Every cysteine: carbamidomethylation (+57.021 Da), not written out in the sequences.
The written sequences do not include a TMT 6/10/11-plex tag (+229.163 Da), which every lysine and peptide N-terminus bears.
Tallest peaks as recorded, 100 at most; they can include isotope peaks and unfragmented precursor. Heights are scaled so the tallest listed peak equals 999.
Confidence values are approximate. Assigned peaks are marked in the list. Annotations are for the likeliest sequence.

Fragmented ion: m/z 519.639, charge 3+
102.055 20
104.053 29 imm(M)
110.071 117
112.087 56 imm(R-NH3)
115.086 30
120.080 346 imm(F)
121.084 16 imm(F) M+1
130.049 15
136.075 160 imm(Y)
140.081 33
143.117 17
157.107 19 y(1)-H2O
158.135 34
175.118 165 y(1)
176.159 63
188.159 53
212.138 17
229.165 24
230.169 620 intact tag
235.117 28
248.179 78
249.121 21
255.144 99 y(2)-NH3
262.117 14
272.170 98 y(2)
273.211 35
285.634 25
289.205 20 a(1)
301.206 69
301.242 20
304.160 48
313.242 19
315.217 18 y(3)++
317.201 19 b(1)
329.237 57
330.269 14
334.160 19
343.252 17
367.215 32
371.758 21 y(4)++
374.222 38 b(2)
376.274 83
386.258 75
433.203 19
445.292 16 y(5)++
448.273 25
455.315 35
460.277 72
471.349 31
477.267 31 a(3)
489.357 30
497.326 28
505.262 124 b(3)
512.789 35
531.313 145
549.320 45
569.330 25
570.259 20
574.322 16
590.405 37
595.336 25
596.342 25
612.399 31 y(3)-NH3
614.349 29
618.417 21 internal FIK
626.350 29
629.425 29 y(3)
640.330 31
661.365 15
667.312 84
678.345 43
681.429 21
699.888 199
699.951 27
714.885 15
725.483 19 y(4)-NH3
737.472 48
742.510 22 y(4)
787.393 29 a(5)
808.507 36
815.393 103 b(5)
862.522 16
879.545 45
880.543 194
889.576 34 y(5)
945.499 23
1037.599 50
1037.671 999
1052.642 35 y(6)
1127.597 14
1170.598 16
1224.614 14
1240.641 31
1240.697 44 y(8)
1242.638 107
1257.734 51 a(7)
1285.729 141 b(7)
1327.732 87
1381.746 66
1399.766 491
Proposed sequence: SGMYFIKPR (confidence 99%)
Bonds covered: 8 of 8
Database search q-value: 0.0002
Observed mass: 1555.895 Da
Residues the ladder does not order: none

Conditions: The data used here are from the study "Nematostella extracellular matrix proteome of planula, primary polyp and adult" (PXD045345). The sample was prepared from Nematostella vectensis. Sample details: material: decellularized mesoglea (extracellular matrix). The peptides result from digestion with trypsin. Tandem mass spectra were obtained on Q Exactive.